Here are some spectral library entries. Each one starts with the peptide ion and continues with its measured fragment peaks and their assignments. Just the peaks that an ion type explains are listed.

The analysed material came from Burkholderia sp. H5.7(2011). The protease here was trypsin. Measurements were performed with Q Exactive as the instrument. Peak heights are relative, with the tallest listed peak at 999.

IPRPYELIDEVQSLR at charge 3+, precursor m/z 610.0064
mz:846.43 ab:999 = y7
mz:756.40 ab:816 = b6
mz:869.49 ab:733 = b7
mz:503.29 ab:455 = y4
mz:602.36 ab:350 = y5
mz:731.41 ab:342 = y6
mz:201.12 ab:257 = SL internal
mz:959.52 ab:192 = y8
mz:175.12 ab:182 = y1
mz:375.24 ab:181 = y3
mz:841.50 ab:175 = a7
mz:378.71 ab:159 = b6(2+)
mz:858.46 ab:154 = y14(2+) 13C
mz:229.12 ab:151 = ID internal
mz:1097.61 ab:137 = b9
mz:857.96 ab:122 = y14(2+)
mz:245.08 ab:120 = DE internal
mz:1226.65 ab:99 = b10
mz:643.32 ab:98 = PRPYE internal
mz:982.58 ab:97 = b8
mz:486.27 ab:91 = y4-NH3
mz:435.25 ab:81 = b7(2+)
mz:728.41 ab:74 = a6
mz:954.58 ab:73 = a8
mz:713.39 ab:68 = y6-H2O
mz:828.42 ab:59 = y7-H2O
mz:549.31 ab:58 = b9(2+)
mz:288.20 ab:54 = y2
mz:217.08 ab:51 = DE-CO internal
mz:183.11 ab:48 = SL-H2O internal
mz:829.41 ab:45 = y7-NH3
mz:485.28 ab:43 = y4-H2O
mz:627.36 ab:42 = b5
mz:367.25 ab:42 = b3
mz:215.14 ab:41 = EL-CO internal
mz:254.16 ab:39 = PR internal
mz:714.39 ab:39 = y6-NH3
mz:243.14 ab:35 = EL internal
mz:358.16 ab:35 = IDE internal
mz:849.45 ab:34 = y14-NH3(2+)
mz:942.49 ab:33 = y8-NH3
mz:158.09 ab:33 = y1-NH3
Estimated probability: 99%